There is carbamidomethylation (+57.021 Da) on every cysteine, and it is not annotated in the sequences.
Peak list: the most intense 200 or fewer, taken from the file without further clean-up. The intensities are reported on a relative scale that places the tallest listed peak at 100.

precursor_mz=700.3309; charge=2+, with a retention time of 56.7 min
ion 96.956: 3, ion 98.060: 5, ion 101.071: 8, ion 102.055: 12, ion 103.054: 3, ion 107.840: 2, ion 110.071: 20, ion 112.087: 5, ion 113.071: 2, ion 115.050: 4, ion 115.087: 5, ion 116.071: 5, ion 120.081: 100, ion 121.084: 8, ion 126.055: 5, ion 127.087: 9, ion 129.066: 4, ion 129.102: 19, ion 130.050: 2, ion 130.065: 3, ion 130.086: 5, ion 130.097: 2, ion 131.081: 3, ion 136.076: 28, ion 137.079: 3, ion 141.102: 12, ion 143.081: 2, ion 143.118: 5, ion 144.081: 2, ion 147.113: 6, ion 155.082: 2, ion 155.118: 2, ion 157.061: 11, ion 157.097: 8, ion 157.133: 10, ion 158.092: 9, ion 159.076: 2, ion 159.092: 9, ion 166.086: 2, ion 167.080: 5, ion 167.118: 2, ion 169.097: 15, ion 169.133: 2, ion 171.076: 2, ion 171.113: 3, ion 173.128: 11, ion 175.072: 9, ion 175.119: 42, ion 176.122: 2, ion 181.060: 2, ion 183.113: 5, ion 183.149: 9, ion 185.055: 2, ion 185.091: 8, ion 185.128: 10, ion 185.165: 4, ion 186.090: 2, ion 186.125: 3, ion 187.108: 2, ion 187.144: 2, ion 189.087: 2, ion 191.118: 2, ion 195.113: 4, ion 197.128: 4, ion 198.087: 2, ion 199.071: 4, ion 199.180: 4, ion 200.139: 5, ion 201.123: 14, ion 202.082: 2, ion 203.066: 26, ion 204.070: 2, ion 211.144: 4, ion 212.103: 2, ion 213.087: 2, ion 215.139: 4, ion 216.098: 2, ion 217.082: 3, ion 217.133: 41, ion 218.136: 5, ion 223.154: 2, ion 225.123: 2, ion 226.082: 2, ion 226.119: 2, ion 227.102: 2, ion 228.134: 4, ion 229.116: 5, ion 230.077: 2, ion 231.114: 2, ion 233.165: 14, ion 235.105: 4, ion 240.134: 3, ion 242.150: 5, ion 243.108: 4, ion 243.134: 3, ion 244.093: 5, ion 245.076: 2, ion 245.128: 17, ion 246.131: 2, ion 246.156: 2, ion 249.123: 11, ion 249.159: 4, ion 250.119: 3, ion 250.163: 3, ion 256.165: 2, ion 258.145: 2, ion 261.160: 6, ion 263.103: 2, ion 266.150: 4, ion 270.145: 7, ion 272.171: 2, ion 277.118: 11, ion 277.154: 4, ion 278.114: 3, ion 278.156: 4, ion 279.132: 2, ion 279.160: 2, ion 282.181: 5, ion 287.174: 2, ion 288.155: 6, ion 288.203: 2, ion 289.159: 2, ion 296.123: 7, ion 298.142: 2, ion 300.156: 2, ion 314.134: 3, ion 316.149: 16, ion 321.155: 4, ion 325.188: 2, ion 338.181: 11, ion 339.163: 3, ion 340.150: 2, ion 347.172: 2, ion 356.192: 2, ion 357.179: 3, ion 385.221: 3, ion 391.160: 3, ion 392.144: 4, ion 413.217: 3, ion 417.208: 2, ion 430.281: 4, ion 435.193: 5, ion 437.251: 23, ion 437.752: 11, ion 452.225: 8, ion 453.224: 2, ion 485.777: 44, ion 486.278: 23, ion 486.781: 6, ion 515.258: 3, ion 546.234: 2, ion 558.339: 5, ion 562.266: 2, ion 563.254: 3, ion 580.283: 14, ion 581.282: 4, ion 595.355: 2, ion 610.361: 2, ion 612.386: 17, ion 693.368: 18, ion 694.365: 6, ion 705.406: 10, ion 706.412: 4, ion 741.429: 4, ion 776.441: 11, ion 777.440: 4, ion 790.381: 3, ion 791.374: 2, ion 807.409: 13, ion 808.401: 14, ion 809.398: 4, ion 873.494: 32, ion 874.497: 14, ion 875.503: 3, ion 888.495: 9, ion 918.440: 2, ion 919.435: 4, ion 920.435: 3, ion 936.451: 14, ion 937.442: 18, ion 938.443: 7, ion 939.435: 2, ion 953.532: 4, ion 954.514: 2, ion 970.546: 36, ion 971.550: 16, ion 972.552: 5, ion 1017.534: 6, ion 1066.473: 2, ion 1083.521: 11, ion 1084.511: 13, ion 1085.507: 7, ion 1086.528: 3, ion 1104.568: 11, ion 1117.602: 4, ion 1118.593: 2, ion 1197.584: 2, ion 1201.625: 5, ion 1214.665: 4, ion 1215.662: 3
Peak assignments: 101.071: immonium Q; 102.055: immonium E; 112.087: immonium R-NH3; 120.081: immonium F; 121.084: immonium F M+1; 136.076: immonium Y; 137.079: immonium Y M+1; 158.092: y1-NH3+; 175.072: a2+; 175.119: y1+; 176.122: y1+ M+1; 185.055: b2-H2O+; 203.066: b2+; 204.070: b2+ M+1; 288.155: a3+; 289.159: a3+ M+1; 298.142: b3-H2O+; 316.149: b3+; 321.155: y2-NH3+; 338.181: y2+; 356.192: internal-LQN; 357.179: internal-N(deam)LQ; 392.144: internal-FEN(deam); 435.193: y3-NH3+; 452.225: y3+; 453.224: y3+ M+1; 563.254: y4-NH3+; 580.283: y4+; 581.282: y4+ M+1; 693.368: y5+; 694.365: y5+ M+1; 791.374: y6-NH3+; 808.401: y6+; 809.398: y6+ M+1; 919.435: y7-H2O+; 920.435: y7-H2O+ M+1; 937.442: y7+; 938.443: y7+ M+1; 1084.511: y8+; 1085.507: y8+ M+1; 1197.584: y9+
Putative peptide: SDLFEN(deam)LQNYR
Estimated confidence: 90%
Next best: SDLFENLQNYR selected as M+1 - 5%
Either deamidation, or the instrument picked a heavier isotope.
Modified residues: deamidation on N6 | Chemical formula: C61H90N16O22 | Error: +4.1 ppm | Share of listed intensity explained: 32% | Backbone bonds with an ion: 9 of 10 | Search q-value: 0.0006 | Neutral mass: 1398.647 Da | Stretches of unproven order: S1-D2

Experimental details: Protein cleavage by trypsin. The method of fragmentation was HCD.